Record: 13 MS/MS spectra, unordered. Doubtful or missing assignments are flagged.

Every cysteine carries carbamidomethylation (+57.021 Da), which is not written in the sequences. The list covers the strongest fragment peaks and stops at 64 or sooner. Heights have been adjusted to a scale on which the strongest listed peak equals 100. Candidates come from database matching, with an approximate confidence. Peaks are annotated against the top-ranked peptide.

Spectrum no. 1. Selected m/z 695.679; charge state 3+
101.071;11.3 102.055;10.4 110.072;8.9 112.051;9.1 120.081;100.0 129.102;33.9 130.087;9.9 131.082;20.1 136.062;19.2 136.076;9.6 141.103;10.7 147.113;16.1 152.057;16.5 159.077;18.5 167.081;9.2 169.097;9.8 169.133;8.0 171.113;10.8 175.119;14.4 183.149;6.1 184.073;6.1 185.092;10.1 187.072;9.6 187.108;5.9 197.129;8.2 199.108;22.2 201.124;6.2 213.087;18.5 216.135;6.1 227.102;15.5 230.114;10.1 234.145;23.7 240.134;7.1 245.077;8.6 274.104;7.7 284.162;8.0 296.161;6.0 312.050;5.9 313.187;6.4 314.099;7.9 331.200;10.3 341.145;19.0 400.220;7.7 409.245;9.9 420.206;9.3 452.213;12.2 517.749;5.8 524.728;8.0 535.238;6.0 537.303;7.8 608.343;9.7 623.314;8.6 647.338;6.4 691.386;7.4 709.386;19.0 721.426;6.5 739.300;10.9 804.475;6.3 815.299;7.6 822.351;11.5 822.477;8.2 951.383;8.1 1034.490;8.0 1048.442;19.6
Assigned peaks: nothing assigned
Potential peptides: unidentified

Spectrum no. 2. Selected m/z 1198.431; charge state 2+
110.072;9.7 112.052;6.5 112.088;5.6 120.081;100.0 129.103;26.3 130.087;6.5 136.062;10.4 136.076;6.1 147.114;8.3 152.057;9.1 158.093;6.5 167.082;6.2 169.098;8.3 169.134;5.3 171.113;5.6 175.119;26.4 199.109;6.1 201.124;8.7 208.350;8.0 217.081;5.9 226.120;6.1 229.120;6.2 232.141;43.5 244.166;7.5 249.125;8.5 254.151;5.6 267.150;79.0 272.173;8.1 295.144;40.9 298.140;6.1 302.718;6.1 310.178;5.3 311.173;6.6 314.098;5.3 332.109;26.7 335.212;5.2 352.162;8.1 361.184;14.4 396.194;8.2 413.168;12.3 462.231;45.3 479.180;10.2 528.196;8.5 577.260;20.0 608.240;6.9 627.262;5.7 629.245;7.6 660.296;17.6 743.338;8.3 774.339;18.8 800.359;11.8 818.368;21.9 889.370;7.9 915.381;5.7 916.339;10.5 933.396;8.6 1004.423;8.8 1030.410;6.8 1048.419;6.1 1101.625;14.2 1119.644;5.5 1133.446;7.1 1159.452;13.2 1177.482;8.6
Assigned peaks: nothing assigned
Potential peptides: none found

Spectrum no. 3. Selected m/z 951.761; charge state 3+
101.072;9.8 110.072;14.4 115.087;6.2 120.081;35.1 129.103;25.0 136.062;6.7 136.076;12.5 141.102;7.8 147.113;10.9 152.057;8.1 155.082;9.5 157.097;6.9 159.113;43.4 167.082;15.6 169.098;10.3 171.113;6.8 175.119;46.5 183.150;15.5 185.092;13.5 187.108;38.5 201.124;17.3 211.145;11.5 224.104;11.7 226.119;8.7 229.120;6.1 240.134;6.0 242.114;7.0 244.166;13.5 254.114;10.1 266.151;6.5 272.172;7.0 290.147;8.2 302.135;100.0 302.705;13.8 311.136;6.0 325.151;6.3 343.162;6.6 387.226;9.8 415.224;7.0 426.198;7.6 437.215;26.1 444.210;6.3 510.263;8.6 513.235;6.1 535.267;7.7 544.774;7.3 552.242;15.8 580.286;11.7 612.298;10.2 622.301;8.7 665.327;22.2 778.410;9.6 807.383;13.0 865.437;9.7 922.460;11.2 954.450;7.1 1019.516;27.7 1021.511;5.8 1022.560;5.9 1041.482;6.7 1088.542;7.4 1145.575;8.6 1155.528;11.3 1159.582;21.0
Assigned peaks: nothing assigned
Potential peptides: not identified

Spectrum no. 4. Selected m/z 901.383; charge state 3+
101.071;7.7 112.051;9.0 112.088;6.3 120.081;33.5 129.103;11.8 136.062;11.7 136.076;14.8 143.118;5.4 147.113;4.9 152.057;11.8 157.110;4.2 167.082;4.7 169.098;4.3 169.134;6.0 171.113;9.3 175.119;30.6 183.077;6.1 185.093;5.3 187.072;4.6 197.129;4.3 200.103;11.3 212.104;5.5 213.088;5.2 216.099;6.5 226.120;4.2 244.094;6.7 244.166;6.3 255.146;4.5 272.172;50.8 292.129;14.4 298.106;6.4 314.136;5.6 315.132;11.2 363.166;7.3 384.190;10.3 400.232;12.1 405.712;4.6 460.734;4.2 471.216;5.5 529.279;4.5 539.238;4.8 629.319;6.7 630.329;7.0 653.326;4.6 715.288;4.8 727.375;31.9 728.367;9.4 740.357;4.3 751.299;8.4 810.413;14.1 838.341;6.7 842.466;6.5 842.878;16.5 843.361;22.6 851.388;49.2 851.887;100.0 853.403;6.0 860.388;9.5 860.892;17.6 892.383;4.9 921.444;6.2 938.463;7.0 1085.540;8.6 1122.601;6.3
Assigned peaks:
175.119,y1
272.172,y2
400.232,y3
529.279,y4
630.329,y5
727.375,y6
200.103,b2
315.132,b3
157.110,y1-18
255.146,y2-17
810.413,y7-98
405.712,y7-98^2+
938.463,y8-98
1085.540,y9-98
183.077,b2-17
298.106,b3-17
314.136,PDT internal
101.071,immonium Q
112.088,immonium R-17
120.081,immonium F
728.367,y6 isotope
Potential peptides:
  AQDPDTTM(+15.99)EGESQLFQT(+79.97)PTEQPR, almost certain
Modifications: oxidation on M8 and phosphorylation on T17; Theoretical neutral mass: 2701.1215 Da

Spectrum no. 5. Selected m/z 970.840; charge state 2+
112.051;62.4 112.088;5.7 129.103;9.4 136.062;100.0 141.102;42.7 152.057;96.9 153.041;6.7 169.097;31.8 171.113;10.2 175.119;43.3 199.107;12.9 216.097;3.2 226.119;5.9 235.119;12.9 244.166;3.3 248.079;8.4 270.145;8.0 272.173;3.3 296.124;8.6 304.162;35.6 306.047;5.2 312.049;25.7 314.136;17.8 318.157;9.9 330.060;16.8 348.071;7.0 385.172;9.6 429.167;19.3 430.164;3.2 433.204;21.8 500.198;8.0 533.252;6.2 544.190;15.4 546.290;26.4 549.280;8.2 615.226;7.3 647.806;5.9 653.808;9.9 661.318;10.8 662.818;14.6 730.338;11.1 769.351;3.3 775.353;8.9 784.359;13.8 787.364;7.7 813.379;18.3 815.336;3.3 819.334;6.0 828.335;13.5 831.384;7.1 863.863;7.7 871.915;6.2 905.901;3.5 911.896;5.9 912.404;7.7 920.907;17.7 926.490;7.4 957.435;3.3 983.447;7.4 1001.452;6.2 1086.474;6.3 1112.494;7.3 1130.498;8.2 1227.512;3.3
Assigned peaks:
175.119,y1
304.162,y2
433.204,y3
546.290,y4
661.318,y5
169.097,b2
270.145,b3
385.172,b4
500.198,b5
615.226,b6
730.338,y6-98
831.384,y7-98
141.102,a2
296.124,PTD-18 internal
314.136,PTD internal
429.167,PTDD internal
544.190,PTDDD internal
112.088,immonium R-17
430.164,PTDD internal isotope
Potential peptides:
  APTDDDES(+79.97)TTS(+79.97)DIEER, more likely than not
  APTDDDEST(+79.97)TS(+79.97)DIEER, less likely
The doubt is over which residue is modified.

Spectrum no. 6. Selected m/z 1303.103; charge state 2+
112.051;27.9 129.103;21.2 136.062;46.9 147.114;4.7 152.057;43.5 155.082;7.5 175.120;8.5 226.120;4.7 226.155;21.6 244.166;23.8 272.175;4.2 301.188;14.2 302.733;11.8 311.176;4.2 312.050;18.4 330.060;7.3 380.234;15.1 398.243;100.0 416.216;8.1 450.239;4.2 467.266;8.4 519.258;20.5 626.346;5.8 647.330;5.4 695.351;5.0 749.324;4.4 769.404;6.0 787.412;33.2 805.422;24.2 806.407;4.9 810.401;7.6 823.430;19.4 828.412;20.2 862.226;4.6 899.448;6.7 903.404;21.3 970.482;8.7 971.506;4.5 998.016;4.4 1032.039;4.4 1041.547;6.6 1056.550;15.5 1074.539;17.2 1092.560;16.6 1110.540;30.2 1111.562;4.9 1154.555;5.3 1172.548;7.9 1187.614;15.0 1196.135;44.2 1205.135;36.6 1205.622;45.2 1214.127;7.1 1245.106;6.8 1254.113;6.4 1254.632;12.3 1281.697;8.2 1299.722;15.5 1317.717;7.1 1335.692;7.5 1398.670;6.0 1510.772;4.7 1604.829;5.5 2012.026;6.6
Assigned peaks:
147.114,y1
244.166,y2
301.188,y3
398.243,y4
749.324,y7
903.404,y9
1172.548,y12
416.216,b4
626.346,b6
828.412,b8
899.448,b9
970.482,b10
1041.547,b11
129.103,y1-18
226.155,y2-18
380.234,y4-18
467.266,y5-98
805.422,y9-98
1074.539,y12-98
1299.722,y14-98
311.176,b3-18
810.401,b8-18
1110.540,b12-98
1335.692,b14-98
1604.829,b17-98
1254.113,precursor-98^2+
226.120,APG internal
1111.562,b12-98 isotope
1254.632,precursor-98^2+ isotope
Potential peptides:
  KAESPLSDAAAS(+79.97)PKPTAPGPSS(+79.97)PGPK, highly likely
  KAESPLSDAAAS(+79.97)PKPTAPGPS(+79.97)SPGPK, less likely
The doubt is over which residue is modified.
Modifications: phosphorylation on S12 and phosphorylation on S22; Theoretical neutral mass: 2604.1874 Da

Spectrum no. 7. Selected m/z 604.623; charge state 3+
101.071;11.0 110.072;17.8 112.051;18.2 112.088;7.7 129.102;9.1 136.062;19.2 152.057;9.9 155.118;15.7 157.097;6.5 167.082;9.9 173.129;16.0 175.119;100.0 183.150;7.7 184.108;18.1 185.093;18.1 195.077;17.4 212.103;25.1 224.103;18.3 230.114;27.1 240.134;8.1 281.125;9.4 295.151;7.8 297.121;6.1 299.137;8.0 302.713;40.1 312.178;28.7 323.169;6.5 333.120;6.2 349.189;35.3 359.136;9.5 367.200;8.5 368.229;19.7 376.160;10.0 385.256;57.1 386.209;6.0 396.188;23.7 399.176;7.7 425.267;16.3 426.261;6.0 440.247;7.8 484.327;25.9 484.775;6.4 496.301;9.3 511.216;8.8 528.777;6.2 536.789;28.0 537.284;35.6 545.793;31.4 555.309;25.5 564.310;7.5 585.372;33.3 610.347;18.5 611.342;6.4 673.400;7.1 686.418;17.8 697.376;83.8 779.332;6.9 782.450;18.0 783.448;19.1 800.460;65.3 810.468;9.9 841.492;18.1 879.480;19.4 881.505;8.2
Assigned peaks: nothing assigned
Potential peptides: unidentified

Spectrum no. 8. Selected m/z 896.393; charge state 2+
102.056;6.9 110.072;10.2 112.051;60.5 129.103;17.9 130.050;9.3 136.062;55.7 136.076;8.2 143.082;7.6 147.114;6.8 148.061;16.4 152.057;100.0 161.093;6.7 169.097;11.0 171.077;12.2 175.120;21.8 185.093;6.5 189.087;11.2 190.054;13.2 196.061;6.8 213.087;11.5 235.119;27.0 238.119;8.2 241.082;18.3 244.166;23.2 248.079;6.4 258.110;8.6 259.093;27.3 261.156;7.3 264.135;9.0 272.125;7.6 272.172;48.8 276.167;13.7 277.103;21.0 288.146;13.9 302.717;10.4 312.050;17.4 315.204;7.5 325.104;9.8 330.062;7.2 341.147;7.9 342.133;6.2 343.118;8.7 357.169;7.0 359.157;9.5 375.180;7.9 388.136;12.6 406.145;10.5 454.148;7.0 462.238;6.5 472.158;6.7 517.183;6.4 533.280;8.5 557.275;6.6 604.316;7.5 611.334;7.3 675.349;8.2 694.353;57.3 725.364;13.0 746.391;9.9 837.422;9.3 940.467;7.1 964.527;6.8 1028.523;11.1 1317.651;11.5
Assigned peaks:
147.114,y1
244.166,y2
315.204,y3
462.238,y4
533.280,y5
604.316,y6
675.349,y7
746.391,y8
189.087,b2
129.103,y1-18
1028.523,y12-98
1317.651,y15-98
171.077,b2-18
272.125,b3-18
359.157,b4-18
161.093,a2
Potential peptides:
  TSTSSTTAS(+79.97)AAAAAAM(+15.99)APK, more likely than not
  TSTSSTT(+79.97)ASAAAAAAM(+15.99)APK, less likely
  TSTSST(+79.97)TASAAAAAAM(+15.99)APK, less likely
The doubt is over which residue is modified.

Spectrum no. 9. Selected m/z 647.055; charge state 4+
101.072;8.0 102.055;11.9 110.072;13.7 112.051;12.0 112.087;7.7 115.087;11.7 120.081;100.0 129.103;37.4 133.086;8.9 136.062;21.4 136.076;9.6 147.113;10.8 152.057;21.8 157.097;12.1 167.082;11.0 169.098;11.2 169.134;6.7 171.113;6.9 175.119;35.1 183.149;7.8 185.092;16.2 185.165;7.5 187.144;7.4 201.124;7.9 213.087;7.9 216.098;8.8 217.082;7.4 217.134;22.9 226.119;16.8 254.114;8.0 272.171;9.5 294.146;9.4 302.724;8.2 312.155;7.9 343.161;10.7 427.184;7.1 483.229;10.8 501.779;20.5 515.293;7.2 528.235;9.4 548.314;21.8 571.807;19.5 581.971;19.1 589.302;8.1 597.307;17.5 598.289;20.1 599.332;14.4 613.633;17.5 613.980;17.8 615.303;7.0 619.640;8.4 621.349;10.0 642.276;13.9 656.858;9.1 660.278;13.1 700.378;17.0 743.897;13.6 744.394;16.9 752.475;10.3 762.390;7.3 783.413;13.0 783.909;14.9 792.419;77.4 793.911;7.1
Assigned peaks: nothing assigned
Potential peptides: none found

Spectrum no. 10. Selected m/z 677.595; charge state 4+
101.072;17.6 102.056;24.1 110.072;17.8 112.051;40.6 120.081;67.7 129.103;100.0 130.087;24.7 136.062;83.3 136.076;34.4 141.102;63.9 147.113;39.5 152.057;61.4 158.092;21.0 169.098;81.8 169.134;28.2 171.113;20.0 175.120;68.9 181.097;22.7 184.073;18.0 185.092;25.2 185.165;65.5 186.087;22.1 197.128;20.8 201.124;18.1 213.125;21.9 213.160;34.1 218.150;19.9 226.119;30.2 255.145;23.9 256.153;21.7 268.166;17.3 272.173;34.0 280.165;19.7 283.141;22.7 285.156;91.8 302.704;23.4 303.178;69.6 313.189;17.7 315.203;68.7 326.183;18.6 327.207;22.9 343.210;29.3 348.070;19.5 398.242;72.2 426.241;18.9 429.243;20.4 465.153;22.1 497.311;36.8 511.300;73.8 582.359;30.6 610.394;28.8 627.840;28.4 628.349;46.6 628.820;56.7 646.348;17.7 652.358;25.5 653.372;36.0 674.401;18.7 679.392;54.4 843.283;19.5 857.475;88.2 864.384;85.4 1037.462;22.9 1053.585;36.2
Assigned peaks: nothing assigned
Potential peptides: none found

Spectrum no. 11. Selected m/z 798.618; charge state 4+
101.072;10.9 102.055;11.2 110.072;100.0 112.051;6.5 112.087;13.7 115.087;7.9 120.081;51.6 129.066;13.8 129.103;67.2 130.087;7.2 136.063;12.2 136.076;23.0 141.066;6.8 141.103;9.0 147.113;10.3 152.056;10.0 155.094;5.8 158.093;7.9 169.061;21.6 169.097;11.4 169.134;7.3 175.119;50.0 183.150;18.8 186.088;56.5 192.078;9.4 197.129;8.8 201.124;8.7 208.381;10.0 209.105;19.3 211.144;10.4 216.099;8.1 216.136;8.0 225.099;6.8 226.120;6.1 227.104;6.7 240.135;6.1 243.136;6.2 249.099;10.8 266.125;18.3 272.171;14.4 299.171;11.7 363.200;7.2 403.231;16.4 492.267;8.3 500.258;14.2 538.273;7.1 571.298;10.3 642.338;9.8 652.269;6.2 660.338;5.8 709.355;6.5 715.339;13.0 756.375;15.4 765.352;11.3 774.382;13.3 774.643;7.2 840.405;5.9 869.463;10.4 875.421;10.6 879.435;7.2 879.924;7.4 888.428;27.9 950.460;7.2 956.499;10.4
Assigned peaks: nothing assigned
Potential peptides: no peptide assigned

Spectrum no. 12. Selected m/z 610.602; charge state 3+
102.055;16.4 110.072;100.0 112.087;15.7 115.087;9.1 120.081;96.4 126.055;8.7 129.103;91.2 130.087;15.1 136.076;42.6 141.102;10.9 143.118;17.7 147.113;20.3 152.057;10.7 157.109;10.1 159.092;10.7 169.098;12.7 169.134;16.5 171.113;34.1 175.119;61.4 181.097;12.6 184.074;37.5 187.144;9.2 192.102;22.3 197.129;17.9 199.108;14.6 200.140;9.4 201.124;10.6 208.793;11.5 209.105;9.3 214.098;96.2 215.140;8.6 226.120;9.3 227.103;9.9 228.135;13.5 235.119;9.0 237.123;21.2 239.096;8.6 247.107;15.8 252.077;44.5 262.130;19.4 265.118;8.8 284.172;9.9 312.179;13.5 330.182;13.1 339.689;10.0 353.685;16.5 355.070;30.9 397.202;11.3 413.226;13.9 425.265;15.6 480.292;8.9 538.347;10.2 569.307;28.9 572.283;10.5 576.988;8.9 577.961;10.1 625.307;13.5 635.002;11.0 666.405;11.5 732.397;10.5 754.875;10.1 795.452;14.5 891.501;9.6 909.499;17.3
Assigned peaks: nothing assigned
Potential peptides: unassigned

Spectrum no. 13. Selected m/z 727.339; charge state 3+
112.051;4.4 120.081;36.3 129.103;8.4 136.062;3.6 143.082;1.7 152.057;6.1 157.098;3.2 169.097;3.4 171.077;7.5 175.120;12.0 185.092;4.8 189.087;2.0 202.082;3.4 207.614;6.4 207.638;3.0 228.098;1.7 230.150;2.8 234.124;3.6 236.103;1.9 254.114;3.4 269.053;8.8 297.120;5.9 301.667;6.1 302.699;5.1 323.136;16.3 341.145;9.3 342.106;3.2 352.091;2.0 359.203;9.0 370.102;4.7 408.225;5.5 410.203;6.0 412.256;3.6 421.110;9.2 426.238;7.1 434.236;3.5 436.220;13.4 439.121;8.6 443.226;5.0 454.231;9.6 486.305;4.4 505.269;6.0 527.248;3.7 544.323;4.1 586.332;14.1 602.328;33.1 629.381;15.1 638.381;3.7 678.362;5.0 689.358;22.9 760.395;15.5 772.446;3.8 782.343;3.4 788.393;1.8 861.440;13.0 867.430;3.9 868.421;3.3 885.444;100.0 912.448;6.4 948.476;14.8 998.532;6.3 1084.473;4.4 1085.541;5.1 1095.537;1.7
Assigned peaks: nothing assigned
Potential peptides: not identified

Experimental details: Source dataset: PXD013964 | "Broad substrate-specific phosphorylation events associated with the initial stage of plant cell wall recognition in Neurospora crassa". Derived from Neurospora crassa. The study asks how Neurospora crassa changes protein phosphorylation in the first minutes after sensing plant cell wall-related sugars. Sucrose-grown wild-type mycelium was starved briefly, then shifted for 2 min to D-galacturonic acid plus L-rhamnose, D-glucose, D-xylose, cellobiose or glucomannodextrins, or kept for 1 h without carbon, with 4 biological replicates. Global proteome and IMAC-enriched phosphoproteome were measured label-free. Acquisition instrument: Q Exactive.